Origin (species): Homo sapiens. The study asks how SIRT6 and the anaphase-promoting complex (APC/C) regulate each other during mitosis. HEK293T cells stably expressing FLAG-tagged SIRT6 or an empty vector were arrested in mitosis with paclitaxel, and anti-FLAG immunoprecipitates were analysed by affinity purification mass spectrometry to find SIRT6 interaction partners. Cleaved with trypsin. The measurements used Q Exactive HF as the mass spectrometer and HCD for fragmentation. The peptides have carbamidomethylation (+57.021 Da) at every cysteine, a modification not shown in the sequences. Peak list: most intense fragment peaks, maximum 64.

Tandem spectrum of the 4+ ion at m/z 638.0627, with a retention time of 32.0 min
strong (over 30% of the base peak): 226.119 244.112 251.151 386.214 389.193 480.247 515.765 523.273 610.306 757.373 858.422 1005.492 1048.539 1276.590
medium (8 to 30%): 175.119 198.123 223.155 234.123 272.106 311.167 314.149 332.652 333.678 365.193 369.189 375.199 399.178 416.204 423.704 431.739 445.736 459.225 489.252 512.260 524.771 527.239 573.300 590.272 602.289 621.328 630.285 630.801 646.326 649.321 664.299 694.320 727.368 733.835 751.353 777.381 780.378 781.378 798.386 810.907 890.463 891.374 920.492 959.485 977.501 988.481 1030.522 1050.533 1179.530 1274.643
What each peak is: none made
Peptide call: unidentified
Neutral mass: 2548.222 Da